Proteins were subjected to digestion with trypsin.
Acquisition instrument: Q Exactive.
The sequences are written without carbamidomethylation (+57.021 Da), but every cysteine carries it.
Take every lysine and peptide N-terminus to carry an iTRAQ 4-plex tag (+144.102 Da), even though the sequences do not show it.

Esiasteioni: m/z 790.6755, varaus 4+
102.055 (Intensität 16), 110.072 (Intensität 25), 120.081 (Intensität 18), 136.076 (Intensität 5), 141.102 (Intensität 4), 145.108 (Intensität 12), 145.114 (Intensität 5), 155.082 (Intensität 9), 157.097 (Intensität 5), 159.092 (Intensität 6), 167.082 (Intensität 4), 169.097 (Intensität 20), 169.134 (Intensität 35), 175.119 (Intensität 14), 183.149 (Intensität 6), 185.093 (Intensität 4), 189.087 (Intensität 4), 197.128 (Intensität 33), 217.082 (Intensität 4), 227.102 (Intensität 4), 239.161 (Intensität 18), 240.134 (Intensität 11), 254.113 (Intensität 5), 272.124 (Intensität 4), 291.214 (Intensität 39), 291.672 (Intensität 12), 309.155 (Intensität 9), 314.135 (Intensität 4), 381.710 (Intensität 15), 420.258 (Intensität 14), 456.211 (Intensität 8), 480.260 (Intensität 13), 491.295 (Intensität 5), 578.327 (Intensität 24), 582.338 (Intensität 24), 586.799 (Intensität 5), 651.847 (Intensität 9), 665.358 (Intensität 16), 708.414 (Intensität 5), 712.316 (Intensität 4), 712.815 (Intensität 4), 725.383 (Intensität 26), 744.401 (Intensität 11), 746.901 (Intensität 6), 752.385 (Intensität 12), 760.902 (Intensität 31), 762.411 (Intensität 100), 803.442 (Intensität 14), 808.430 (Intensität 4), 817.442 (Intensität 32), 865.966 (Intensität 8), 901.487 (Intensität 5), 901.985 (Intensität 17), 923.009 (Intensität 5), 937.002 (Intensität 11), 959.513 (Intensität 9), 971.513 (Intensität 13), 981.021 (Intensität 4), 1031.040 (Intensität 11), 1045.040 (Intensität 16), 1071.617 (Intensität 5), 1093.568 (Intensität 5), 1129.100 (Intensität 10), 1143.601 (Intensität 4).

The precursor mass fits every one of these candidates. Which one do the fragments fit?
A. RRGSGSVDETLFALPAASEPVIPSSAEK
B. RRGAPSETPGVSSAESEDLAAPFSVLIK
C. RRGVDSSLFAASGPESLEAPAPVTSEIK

RRGSGSVDETLFALPAASEPVIPSSAEK, listed as A.

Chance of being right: 0.99
Assignments:
291.21: y1
420.26: y2
491.30: y3
578.33: y4
665.36: y5
762.41: y6
381.71: y6^2
1071.62: y9
959.51: b8
480.26: b8^2
651.85: b11^2
725.38: b12^2
760.90: b13^2
817.44: b14^2
865.97: b15^2
901.49: b16^2
937.00: b17^2
1045.04: b19^2
1093.57: b20^2
744.40: y6-H2O
752.39: b13-NH3^2
808.43: b14-H2O^2
971.51: b18-H2O^2
141.10: internal PA-CO
157.10: internal PS-CO
167.08: internal PS-H2O
169.10: internal PA
169.13: internal PV-CO
185.09: internal PS
189.09: internal SE-CO
197.13: internal PV
217.08: internal SE
227.10: internal EP
240.13: internal PAA
254.11: internal PSS-H2O
272.12: internal PSS
314.14: internal SEP
456.21: internal PAASE
102.06: imm E
120.08: imm F
145.11: whole tag